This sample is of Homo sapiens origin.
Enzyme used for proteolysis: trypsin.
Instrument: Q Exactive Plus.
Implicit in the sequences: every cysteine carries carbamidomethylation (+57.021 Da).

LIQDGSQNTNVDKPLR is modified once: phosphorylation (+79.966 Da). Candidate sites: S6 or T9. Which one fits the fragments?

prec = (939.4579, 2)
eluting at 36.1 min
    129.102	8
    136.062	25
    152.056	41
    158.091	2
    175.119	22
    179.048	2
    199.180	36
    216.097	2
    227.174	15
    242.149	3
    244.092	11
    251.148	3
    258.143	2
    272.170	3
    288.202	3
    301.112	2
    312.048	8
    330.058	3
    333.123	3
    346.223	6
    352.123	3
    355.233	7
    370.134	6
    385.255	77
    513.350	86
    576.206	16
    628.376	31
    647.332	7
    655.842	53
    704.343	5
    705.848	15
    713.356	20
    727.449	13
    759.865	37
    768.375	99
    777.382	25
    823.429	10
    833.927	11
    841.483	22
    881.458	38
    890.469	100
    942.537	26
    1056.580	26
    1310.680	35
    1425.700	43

The observation of y_8+ at 942.537 and y_9+ at 1056.580 is consistent with S6 and inconsistent with T9. The modification resides on S6; written in full, LIQDGS[Phospho]QNTNVDKPLR.

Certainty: 0.99
Peaks accounted for:
y_1+ 175.119
y_2+ 288.202
y_3+ 385.255
y_4+ 513.350
y_5+ 628.376
y_6+ 727.449
y_7+ 841.483
y_8+ 942.537
y_9+ 1056.580
b_2+ 227.174
b_3+ 355.233
y_1-NH3+ 158.091
y_12-H3PO4+ 1310.680
y_12-H3PO4++ 655.842
y_13-H3PO4+ 1425.700
y_13-H3PO4++ 713.356
y_14-H3PO4++ 777.382
y_15-H3PO4++ 833.927
a_2+ 199.180
precursor-H3PO4++ 890.469
NT internal 216.097
IQ internal 242.149
QD internal 244.092
QDG internal 301.112